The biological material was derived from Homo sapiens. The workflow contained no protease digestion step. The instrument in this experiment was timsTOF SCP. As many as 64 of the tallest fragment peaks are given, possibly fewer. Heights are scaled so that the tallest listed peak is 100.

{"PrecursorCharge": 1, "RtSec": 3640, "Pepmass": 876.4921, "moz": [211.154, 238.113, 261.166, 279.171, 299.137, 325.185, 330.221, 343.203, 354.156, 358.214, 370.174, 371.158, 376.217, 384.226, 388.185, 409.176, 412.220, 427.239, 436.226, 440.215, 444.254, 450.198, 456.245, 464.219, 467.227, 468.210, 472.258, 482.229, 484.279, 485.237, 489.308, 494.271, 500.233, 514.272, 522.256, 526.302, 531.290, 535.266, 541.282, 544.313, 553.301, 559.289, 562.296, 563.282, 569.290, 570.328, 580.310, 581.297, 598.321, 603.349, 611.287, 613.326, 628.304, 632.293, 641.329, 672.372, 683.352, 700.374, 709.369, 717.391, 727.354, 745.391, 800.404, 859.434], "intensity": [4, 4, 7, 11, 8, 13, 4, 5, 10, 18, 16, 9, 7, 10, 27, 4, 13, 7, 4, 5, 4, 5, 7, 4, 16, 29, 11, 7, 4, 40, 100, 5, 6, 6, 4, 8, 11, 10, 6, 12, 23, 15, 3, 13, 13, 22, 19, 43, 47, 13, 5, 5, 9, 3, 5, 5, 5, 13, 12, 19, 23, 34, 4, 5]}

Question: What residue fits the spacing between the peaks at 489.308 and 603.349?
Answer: Gap of 114.041 observed, consistent with residue mass 114.043 for asparagine (N).

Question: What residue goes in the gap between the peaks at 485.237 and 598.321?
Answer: Difference 113.084, in line with leucine or isoleucine (L/I) (residue mass 113.084).

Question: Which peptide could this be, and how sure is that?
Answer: SVSNPLFL, probability 99%

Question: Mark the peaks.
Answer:
| m/z | ion |
|---|---|
| 279.171 | y2 |
| 299.137 | int. SNP |
| 325.185 | int. NPL |
| 358.214 | int. PLF |
| 370.174 | b4-H2O |
| 371.158 | b4-NH3 |
| 388.185 | b4 |
| 412.220 | int. SNPL |
| 467.227 | b5-H2O |
| 468.210 | b5-NH3 |
| 472.258 | int. NPLF |
| 485.237 | b5 |
| 489.308 | y4 |
| 570.328 | a6 |
| 580.310 | b6-H2O |
| 581.297 | b6-NH3 |
| 598.321 | b6 |
| 603.349 | y5 |
| 672.372 | y6-H2O |
| 717.391 | a7 |
| 745.391 | b7 |